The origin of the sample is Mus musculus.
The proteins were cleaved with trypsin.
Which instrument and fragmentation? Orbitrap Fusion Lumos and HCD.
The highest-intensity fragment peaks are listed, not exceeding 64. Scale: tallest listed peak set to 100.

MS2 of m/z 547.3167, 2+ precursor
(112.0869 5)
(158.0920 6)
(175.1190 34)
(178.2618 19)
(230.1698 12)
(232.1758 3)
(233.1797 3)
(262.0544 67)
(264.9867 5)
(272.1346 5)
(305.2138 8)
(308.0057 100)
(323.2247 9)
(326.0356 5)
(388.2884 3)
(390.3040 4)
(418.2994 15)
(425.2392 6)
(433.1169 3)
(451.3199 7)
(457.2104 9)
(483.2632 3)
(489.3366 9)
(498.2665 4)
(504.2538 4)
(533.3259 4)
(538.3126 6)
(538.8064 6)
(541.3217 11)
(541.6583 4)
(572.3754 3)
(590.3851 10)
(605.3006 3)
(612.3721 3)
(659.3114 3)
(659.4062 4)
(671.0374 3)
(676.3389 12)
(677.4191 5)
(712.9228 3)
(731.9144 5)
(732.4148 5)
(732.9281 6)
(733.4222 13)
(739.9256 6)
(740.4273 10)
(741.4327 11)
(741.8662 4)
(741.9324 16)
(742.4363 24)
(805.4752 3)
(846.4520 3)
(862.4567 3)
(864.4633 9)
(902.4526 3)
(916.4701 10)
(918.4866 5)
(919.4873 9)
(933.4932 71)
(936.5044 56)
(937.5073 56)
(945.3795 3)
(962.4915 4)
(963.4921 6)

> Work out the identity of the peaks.
175.1190: y1 | 504.2538: y4 | 605.3006: y5 | 676.3389: y6 | 418.2994: b1 | 489.3366: b2 | 590.3851: b3 | 805.4752: b5 | 158.0920: y1-NH3 | 272.1346: y2-NH3 | 659.3114: y6-NH3 | 572.3754: b3-H2O | 390.3040: a1 | 538.3126: p-H2O++ | 538.8064: p-NH3++ | 112.0869: R-NH3 immonium | 305.2138: intact tag

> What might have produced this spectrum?
[+304.2071]-LATQSNR (highly likely, 95%)

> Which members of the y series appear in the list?
y1, y4, y5 and y6.